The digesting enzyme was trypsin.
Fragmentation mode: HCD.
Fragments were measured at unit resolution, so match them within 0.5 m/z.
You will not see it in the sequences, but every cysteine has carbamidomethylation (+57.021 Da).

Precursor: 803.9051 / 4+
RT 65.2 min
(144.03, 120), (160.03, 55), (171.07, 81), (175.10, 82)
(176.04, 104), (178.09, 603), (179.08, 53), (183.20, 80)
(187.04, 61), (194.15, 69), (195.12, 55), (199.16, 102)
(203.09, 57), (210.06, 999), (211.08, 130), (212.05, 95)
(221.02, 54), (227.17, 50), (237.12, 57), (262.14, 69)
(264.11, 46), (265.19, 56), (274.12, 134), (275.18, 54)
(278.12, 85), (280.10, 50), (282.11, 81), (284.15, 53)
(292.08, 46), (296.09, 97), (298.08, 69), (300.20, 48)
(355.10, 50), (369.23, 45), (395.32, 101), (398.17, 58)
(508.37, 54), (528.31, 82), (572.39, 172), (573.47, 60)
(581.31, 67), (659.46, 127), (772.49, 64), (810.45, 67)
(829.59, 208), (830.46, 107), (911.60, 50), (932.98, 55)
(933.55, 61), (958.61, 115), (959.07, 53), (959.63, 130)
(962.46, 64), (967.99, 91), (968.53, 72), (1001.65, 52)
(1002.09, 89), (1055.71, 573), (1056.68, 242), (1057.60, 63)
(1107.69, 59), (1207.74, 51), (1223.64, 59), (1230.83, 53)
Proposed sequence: LPTTLELGHCIIHAENDDKPEGLSPSVNR (very likely, 90%)
PTMs: only the fixed ones
Calculated monoisotopic mass: 3211.5932 Da
Mass error: -0.6 ppm
Explained intensity: 32%
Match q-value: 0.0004
Measured neutral mass: 3211.591 Da
Residues whose order the peaks leave open: L1-T3, T4-I12, H13-K19, P25-N28
Matched peaks:
1055.71: y(10)
1056.68: y(10) iso1
829.59: y(8)
572.39: y(5)
659.46: y(6)
958.61: y(9)
830.46: y(8) iso1
395.32: b(4)-H2O
967.99: y(26)+++
175.10: y(1)
528.31: y(10)++
183.20: a(2)
772.49: y(7)
573.47: y(5) iso1
932.98: y(17)++
508.37: b(5)-H2O
1207.74: a(11)